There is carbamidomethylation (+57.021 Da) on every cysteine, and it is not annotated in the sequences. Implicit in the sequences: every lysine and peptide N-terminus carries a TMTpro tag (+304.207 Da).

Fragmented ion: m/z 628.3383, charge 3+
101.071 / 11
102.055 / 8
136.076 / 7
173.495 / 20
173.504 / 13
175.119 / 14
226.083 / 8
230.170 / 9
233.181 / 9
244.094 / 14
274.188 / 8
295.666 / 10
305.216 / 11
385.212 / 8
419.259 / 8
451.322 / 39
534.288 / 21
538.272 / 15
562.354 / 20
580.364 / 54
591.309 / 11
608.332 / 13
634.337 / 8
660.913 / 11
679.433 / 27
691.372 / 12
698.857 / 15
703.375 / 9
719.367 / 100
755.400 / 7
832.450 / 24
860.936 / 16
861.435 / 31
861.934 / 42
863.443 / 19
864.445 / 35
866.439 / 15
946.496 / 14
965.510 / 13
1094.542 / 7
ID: ARQEEVYSELQAR - 0.90
Calculated mass: 1881.9869 Da
Error: +3.3 ppm
Bonds covered: 8 of 12
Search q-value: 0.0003
Protein match: Plectin (Plec, Q9QXS1)
Position in protein: 3363-3375
Taxon: Mus musculus
Ions assigned:
101.071 / 11 [immonium Q]
102.055 / 8 [immonium E]
136.076 / 7 [immonium Y]
173.495 / 20 [unknown]
173.504 / 13 [unknown]
175.119 / 14 [y1]
226.083 / 8 [unknown]
230.170 / 9 [unknown]
233.181 / 9 [unknown]
244.094 / 14 [unknown]
274.188 / 8 [unknown]
295.666 / 10 [unknown]
305.216 / 11 [whole tag]
385.212 / 8 [unknown]
419.259 / 8 [unknown]
451.322 / 39 [unknown]
534.288 / 21 [unknown]
538.272 / 15 [unknown]
562.354 / 20 [unknown]
580.364 / 54 [unknown]
591.309 / 11 [unknown]
608.332 / 13 [unknown]
634.337 / 8 [b8(2+)]
660.913 / 11 [unknown]
679.433 / 27 [unknown]
691.372 / 12 [unknown]
698.857 / 15 [b9(2+)]
703.375 / 9 [y6]
719.367 / 100 [unknown]
755.400 / 7 [b10(2+)]
832.450 / 24 [unknown]
860.936 / 16 [unknown]
861.435 / 31 [unknown]
861.934 / 42 [unknown]
863.443 / 19 [unknown]
864.445 / 35 [unknown]
866.439 / 15 [y7]
946.496 / 14 [unknown]
965.510 / 13 [y8]
1094.542 / 7 [y9]
Looks chimeric with: GGDGQINEQVEK (3+, m/z 628.01): 419.259 = b2; 451.322 = y1; 534.288 = b3; 580.364 = y2; 591.309 = b4; 679.433 = y3; 719.367 = b5; 832.450 = b6; 946.496 = b7

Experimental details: Origin (species): Mus musculus. Protein cleavage by trypsin. These are HCD spectra acquired on Orbitrap Fusion.